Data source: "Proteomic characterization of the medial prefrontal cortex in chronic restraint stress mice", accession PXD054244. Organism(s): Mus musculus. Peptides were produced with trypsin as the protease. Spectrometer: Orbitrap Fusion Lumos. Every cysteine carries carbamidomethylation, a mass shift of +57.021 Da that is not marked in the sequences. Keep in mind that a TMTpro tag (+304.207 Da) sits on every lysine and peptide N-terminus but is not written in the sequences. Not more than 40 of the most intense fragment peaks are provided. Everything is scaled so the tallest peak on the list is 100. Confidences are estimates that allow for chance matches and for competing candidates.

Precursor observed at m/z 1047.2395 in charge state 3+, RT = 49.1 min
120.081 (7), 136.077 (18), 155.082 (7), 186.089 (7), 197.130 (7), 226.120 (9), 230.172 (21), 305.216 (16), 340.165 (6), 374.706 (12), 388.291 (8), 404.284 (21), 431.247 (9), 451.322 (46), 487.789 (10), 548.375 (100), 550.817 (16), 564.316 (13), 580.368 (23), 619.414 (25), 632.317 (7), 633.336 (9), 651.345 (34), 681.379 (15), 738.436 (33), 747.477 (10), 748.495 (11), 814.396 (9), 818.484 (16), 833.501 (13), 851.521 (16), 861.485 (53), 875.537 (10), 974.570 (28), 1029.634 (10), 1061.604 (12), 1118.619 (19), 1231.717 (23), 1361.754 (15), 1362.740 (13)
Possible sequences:
- VCSPIISGLYQGAGAPGAGGFGAQAPK (confidence 0.99)
Formula: C128[13C]14H225N33[15N]4O40S
Theoretical neutral mass: 3138.6781 Da
Share of listed intensity explained: 68%
Backbone bonds with an ion: 14 of 26
Observed mass: 3138.697 Da
Peak labels: {"120.081": "imm F", "136.077": "imm Y", "155.082": "int. PG", "186.089": "int. QG", "226.120": "int. GAP", "305.216": "whole tag", "340.165": "int. PGAGG", "404.284": "b1", "451.322": "y1", "548.375": "y2", "564.316": "b2", "619.414": "y3", "633.336": "b3-H2O", "651.345": "b3", "681.379": "y12 2+", "747.477": "y4", "861.485": "b5", "875.537": "y6", "974.570": "b6", "1061.604": "b7", "1118.619": "b8", "1231.717": "b9", "1361.754": "y12"}